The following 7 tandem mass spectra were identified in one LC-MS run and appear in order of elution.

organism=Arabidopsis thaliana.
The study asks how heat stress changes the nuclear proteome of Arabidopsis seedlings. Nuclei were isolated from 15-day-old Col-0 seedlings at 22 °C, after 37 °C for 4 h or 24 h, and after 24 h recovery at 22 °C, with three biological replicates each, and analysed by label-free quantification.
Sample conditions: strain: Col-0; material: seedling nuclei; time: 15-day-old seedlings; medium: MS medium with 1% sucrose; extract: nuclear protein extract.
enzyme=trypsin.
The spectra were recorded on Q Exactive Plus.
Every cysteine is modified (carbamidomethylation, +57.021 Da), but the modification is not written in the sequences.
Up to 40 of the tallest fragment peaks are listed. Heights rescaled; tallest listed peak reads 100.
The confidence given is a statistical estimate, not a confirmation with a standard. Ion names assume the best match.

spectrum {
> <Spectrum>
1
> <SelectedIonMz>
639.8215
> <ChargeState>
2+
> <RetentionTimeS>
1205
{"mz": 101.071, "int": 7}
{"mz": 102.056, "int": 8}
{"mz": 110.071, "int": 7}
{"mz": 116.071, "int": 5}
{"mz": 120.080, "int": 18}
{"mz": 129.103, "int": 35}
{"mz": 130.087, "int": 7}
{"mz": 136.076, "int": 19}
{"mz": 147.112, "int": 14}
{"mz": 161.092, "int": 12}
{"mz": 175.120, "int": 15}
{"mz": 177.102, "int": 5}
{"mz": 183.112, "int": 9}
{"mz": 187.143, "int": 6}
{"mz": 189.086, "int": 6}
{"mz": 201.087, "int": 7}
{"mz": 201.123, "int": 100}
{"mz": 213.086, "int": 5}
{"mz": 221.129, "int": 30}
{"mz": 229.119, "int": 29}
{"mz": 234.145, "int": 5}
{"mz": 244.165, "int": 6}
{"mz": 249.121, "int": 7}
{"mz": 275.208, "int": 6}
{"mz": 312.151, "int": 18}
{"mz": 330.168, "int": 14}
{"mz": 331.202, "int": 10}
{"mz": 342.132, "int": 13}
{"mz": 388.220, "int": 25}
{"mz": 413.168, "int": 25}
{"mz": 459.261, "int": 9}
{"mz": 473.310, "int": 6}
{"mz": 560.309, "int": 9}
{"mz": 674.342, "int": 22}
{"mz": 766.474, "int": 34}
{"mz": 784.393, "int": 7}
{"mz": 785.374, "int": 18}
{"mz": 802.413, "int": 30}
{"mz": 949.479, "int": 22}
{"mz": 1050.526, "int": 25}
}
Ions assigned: 147.112 [y1 +K], 234.145 [y2 +S], 331.202 [y3 +P], 388.220 [y4 +G], 459.261 [y5 +A], 560.309 [y6 +T], 674.342 [y7 +N], 802.413 [y8 +Q], 949.479 [y9 +F], 1050.526 [y10 +T], 229.119 [b2 +DI], 330.168 [b3 +T], 129.103 [y1-18], 130.087 [y1-17], 784.393 [y8-18], 785.374 [y8-17], 312.151 [b3-18], 201.123 [a2], 101.071 [immonium Q], 120.080 [immonium F]
Sequence: DITFQNTAGPSK
Conf.: 99%
Close rivals: nothing close
Modified residues: none
Measured neutral mass: 1277.628 Da

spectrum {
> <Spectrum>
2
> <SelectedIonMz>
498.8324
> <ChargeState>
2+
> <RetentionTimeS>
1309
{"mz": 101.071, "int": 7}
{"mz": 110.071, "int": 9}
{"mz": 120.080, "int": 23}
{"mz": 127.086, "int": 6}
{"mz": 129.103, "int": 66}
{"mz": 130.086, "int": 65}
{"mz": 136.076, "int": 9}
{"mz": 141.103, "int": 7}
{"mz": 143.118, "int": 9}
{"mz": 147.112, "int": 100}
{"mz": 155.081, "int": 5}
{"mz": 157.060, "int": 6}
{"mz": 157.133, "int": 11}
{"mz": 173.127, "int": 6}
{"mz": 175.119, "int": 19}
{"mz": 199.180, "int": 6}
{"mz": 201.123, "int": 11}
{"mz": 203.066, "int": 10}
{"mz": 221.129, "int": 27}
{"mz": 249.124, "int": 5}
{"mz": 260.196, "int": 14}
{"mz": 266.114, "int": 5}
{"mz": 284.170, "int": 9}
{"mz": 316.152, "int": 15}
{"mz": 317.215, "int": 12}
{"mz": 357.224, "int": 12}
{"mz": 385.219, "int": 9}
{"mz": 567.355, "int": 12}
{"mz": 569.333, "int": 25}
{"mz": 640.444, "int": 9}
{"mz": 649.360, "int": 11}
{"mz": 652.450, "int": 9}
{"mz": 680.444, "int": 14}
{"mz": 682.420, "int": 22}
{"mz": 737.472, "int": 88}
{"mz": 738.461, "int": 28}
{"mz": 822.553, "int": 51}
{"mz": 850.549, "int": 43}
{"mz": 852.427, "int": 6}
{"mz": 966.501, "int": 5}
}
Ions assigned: 147.112 [y1 +K], 260.196 [y2 +I], 317.215 [y3 +G], 640.444 [y6 +PIL], 201.123 [b2 +VT], 357.224 [b3 +R], 567.355 [b5 +PI], 680.444 [b6 +L], 737.472 [b7 +G], 850.549 [b8 +I], 129.103 [y1-18], 130.086 [y1-17], 173.127 [a2], 652.450 [a6], 822.553 [a8]
Sequence: VTRPILGIK
Conf.: 99%
Close rivals: nothing close
Modified residues: none
Measured neutral mass: 995.650 Da

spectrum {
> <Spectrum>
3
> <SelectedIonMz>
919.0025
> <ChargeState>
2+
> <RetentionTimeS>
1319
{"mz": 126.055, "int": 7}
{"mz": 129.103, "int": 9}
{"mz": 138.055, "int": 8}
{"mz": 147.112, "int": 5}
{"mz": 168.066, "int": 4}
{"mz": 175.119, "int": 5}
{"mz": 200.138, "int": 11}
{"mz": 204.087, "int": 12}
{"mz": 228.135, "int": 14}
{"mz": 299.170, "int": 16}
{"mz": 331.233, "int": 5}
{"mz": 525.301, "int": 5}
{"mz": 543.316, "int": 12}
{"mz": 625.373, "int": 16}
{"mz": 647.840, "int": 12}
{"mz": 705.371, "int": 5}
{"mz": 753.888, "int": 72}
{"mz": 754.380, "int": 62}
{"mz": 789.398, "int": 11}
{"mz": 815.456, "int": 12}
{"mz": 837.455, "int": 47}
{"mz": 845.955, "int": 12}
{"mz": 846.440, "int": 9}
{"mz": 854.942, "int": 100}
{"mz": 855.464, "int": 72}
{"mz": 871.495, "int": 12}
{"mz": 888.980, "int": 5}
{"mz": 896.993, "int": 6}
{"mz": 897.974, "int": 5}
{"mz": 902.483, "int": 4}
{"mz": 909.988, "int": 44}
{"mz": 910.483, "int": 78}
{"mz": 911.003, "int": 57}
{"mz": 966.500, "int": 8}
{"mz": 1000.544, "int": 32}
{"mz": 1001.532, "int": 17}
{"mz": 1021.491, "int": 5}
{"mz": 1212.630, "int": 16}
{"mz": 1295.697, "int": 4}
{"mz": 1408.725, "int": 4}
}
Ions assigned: 147.112 [y1 +K], 331.233 [y3 +AL], 543.316 [y5 +PD], 871.495 [y8 +ATR], 1000.544 [y9 +E], 1212.630 [y11 +PD], 228.135 [b2 +NI], 299.170 [b3 +A], 625.373 [b6 +IGR], 837.455 [b8 +PD], 966.500 [b9 +E], 647.840 [b12^2 +ATR], 753.888 [b14^2 +PD], 789.398 [b15^2 +A], 845.955 [b16^2 +L], 129.103 [y1-18], 525.301 [y5-18], 1408.725 [y13-17], 200.138 [a2], 909.988 [parent-18^2], 910.483 [parent-17^2]
Sequence: NIAIGRPDEATRPDALK
Conf.: 99%
Close rivals: nothing close
Modified residues: none
Measured neutral mass: 1835.990 Da

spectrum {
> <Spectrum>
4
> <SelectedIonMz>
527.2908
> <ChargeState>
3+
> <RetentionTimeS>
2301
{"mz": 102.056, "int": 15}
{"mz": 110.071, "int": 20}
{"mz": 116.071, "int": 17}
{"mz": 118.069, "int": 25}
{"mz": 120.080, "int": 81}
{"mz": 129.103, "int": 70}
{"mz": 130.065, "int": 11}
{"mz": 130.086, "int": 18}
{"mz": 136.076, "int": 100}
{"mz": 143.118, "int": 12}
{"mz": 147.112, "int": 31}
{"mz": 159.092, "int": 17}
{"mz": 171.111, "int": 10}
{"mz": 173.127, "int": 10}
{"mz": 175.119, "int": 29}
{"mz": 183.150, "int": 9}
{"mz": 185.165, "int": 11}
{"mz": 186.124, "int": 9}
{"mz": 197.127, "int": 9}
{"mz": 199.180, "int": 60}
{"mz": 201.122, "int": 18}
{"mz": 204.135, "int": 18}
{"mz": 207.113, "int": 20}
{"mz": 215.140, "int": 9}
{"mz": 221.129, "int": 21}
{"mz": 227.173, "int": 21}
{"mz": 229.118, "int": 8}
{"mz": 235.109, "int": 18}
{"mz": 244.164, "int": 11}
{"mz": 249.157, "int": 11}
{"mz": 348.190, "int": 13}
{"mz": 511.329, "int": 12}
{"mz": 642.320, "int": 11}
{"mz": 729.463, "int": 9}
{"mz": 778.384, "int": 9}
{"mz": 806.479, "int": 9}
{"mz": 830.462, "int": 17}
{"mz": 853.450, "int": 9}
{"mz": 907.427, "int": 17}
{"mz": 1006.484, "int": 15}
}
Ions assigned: 175.119 [y1 +R], 778.384 [y6], 907.427 [y7 +E], 1006.484 [y8 +V], 227.173 [b2 +LL], 199.180 [a2], 348.190 [int LAY], 102.056 [immonium E], 136.076 [immonium Y]
Sequence: LLAYLVETEMNKR
Conf.: 90%
Close rivals: nothing close
Modified residues: none
Measured neutral mass: 1578.851 Da

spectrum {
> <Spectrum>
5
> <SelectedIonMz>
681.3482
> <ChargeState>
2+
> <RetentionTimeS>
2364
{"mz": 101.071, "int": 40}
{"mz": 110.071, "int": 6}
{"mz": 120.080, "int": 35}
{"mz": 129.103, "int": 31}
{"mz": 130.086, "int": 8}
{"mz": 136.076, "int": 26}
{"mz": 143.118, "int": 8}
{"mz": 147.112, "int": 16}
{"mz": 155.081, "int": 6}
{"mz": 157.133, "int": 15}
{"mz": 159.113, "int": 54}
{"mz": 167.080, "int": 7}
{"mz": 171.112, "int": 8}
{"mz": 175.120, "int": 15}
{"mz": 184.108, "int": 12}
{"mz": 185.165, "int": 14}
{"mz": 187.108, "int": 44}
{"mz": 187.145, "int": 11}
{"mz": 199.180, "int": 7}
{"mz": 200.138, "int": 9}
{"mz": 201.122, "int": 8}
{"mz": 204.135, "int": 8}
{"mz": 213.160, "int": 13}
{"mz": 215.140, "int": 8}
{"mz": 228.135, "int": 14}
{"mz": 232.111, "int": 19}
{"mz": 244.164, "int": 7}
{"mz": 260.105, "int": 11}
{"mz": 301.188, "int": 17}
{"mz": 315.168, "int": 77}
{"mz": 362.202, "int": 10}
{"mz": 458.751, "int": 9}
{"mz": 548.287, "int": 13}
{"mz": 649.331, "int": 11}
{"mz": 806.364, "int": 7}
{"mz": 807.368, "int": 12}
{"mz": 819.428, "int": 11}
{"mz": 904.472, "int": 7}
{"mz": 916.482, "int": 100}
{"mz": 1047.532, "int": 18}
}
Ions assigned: 147.112 [y1 +K], 362.202 [y4 +GAS], 548.287 [y5 +W], 649.331 [y6 +T], 819.428 [y8 +GL], 916.482 [y9 +P], 458.751 [y9^2], 1047.532 [y10 +M], 187.108 [b2 +SV], 315.168 [b3 +Q], 129.103 [y1-18], 130.086 [y1-17], 159.113 [a2], 143.118 [int GL-28], 155.081 [int PG], 171.112 [int GL], 187.145 [int LT-28], 200.138 [int VQ-28], 215.140 [int LT], 228.135 [int VQ], 232.111 [int QM-28], 260.105 [int QM], 101.071 [immonium Q]
Sequence: SVQMPGLTWGASK
Conf.: 99%
Close rivals: nothing close
Modified residues: none
Measured neutral mass: 1360.682 Da

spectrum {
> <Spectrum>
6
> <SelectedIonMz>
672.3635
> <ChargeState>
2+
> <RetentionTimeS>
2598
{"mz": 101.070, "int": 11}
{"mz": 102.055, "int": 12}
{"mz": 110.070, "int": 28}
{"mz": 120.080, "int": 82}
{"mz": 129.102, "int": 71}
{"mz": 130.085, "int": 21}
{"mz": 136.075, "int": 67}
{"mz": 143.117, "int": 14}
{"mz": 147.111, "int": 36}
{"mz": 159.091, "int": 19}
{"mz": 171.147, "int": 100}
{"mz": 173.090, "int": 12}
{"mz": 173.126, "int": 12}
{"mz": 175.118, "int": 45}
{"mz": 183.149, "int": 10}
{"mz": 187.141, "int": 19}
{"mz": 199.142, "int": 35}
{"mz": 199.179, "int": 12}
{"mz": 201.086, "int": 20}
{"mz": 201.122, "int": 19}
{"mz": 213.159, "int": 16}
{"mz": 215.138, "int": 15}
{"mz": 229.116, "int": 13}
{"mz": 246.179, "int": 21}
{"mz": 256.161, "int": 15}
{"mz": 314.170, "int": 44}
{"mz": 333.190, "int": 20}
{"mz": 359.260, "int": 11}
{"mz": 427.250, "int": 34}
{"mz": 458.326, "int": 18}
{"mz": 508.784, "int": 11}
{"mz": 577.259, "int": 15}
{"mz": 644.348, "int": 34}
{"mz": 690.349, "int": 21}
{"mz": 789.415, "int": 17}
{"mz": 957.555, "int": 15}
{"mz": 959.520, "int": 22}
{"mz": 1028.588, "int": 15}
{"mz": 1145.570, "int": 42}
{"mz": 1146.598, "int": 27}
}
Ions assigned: 147.111 [y1 +K], 333.190 [y2 +W], 577.259 [y4 +DE], 690.349 [y5 +I], 789.415 [y6 +V], 959.520 [y8 +GL], 1145.570 [y10 +GE], 199.142 [b2 +VV], 256.161 [b3 +G], 129.102 [y1-18], 130.085 [y1-17], 171.147 [a2], 102.055 [immonium E], 159.091 [immonium W]
Sequence: VVGEGLVIDEWK
Conf.: 99%
Close rivals: nothing close
Modified residues: none
Measured neutral mass: 1342.712 Da

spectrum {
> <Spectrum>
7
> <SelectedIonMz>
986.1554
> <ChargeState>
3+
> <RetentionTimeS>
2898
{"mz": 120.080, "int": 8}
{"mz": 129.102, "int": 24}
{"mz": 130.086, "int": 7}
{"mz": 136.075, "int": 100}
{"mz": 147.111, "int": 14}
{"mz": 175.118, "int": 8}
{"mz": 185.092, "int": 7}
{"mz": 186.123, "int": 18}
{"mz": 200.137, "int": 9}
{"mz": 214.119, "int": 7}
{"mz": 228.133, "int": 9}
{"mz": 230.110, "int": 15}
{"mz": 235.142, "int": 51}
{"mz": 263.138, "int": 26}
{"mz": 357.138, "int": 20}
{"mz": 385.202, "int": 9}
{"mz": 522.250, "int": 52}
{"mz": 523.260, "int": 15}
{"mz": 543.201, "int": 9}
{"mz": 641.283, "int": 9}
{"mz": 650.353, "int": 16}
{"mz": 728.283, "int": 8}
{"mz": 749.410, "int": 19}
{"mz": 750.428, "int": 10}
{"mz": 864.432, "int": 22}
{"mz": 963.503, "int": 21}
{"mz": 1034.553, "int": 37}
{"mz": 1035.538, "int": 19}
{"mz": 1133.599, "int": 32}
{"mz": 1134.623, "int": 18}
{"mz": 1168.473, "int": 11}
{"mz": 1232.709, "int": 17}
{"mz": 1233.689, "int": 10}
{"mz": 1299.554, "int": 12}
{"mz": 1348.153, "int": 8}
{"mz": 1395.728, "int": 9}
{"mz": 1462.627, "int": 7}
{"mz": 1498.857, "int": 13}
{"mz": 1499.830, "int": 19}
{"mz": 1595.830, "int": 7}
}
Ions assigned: 147.111 [y1 +K], 522.250 [y4 +PYD], 650.353 [y5 +K], 749.410 [y6 +V], 864.432 [y7 +D], 963.503 [y8 +V], 1034.553 [y9 +A], 1133.599 [y10 +V], 1232.709 [y11 +V], 1395.728 [y12 +Y], 1595.830 [y14 +SL], 263.138 [b2 +VY], 1348.153 [b26^2], 129.102 [y1-18], 130.086 [y1-17], 235.142 [a2], 185.092 [int PS], 357.138 [int PSGD], 385.202 [int VAVD], 543.201 [int PSGDGE], 136.075 [immonium Y]
Sequence: VYPSGDGEGQGNSLSLYVVAVDVKPYDK
Conf.: 90%
Close rivals: nothing close
Modified residues: none
Measured neutral mass: 2955.444 Da